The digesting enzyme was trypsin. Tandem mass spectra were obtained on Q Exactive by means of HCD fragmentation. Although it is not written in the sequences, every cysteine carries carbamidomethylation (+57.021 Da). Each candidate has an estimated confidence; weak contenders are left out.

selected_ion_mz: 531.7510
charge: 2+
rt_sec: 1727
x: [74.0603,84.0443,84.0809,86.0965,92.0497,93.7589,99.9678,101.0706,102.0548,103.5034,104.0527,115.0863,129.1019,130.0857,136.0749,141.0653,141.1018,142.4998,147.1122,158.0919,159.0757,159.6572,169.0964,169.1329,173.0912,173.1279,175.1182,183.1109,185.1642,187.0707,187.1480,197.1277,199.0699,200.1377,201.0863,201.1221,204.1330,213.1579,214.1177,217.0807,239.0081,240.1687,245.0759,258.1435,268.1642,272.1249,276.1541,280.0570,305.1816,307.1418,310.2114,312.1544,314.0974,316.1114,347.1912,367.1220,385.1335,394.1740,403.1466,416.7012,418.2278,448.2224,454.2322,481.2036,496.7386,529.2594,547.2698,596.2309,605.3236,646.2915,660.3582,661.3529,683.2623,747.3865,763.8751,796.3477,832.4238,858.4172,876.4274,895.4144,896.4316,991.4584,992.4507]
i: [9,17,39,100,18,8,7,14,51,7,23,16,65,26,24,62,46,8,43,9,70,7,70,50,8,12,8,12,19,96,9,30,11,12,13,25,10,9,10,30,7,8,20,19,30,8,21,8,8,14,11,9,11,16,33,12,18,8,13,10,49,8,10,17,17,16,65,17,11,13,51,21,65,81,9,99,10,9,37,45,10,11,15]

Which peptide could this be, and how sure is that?
ADESIEAAEK
How sure: confident

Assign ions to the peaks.
147.11 y1 | 276.15 y2 | 347.19 y3 | 418.23 y4 | 547.27 y5 | 660.36 y6 | 747.39 y7 | 876.43 y8 | 991.46 y9 | 187.07 b2 | 316.11 b3 | 403.15 b4 | 129.10 y1-H2O | 130.09 y1-NH3 | 258.14 y2-H2O | 529.26 y5-H2O | 858.42 y8-H2O | 385.13 b4-H2O | 159.08 a2 | 272.12 internal EAA | 84.04 E-H2O immonium | 84.08 K-NH3 immonium | 86.10 L/I immonium | 102.05 E immonium

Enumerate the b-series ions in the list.
b2, b3 and b4.

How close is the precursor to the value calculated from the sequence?
Calculated m/z 531.7511 implies an error of -0.2 ppm.